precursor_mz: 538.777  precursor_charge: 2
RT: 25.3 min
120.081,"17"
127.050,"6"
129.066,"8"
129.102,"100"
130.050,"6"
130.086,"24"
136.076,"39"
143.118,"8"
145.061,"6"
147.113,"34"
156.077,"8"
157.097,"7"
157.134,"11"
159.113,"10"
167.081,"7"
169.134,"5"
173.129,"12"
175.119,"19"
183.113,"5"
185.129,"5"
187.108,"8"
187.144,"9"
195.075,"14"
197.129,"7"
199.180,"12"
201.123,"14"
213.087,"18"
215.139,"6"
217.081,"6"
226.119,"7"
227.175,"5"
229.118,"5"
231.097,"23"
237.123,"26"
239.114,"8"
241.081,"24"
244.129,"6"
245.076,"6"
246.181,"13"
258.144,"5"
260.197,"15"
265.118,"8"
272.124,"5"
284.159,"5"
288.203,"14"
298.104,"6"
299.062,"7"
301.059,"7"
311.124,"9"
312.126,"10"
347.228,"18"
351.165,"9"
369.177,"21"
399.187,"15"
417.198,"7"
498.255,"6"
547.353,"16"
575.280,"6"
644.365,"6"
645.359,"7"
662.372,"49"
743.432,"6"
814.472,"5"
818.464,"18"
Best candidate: EEGVDSLTVK - 0.99
Elemental formula: C45H77N11O19
Monoisotopic mass: 1075.5397 Da
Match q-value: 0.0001
Protein match: Mitochondrial proton/calcium exchanger protein (Letm1, Q9Z2I0)
Neutral mass: 1075.539 Da
Peptide ends: one end was not made by the enzyme
Residues the ladder does not order: G3-V4, D5-L7
Assigned peaks:
129.102 y1-H2O
130.086 y1-NH3
147.113 y1
231.097 a2
241.081 b2-H2O
246.181 y2
272.124 internal-GVD
298.104 b3-H2O
347.228 y3
417.198 internal-DSLT
644.365 y6-H2O
662.372 y6
743.432 y7-H2O
818.464 y8

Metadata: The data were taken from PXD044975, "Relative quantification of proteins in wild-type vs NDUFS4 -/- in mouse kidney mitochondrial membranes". Sample origin: Mus musculus. Recorded for this sample: material: kidney mitochondrial membranes; genotype: Ndufs4 knockout (-/-); health: Leigh syndrome model; time: age 4-5 weeks. Enzymatic digestion was performed using trypsin. How were the spectra acquired? On Q Exactive HF, using HCD.